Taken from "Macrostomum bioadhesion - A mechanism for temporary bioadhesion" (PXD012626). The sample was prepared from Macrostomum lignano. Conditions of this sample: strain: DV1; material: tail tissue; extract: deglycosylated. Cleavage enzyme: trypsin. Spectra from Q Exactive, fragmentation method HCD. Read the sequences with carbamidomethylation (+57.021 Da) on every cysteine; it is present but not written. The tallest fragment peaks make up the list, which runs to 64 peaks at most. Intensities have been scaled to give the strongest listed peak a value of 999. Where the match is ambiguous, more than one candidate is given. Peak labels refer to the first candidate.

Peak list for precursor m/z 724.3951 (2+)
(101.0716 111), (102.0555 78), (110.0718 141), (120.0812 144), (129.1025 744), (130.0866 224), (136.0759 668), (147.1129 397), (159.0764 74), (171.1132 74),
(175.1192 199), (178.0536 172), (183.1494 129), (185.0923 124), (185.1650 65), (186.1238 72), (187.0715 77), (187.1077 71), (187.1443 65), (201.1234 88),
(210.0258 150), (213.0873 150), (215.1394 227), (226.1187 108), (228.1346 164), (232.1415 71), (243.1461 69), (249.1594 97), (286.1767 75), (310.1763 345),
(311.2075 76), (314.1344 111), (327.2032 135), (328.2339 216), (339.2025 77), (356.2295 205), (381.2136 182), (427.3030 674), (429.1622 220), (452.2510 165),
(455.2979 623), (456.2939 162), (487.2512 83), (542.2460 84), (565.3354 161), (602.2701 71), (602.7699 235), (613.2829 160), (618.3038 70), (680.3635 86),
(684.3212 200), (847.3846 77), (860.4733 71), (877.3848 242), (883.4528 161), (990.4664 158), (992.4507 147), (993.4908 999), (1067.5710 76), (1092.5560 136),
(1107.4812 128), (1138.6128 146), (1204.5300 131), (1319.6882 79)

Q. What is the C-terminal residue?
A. K, lysine.

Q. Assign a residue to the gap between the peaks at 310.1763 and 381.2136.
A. Delta = 71.0373; match: alanine (A) (residue mass 71.0371).

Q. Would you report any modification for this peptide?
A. No, nothing to report.

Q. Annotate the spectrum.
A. 993.4908 [y9]; 129.1025 [y1-H2O]; 427.3030 [a5]; 136.0759 [Y immonium]; 455.2979 [b5]; 147.1129 [y1]; 310.1763 [y2]; 130.0866 [y1-NH3]; 429.1622 [int PTDD]; 328.2339 [a4]; 356.2295 [b4]; 381.2136 [y3]; 452.2510 [y4]; 228.1346 [int GGL]; 565.3354 [y5]; 883.4528 [b9]; 613.2829 [int PTDDLA]; 1138.6128 [b12]; 1092.5560 [y10]; 327.2032 [b7²⁺]; 314.1344 [int PTD]; 226.1187 [b3-NH3]; 680.3635 [y6]; 542.2460 [int PTDDL]; 1319.6882 [y13]; 339.2025 [b4-NH3]; 1067.5710 [b11]; 171.1132 [int GL]; 186.1238 [b2]; 243.1461 [b3]

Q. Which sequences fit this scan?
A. KGGLVPTDDLAAYK (99%)

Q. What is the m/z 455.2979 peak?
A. The annotation at m/z 455.2979 is b5, which stands for the first 5 residues (KGGLV), charge 1+.

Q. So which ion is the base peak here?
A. The identity of the m/z 993.4908 peak is y9: the last 9 residues (PTDDLAAYK), charge 1+.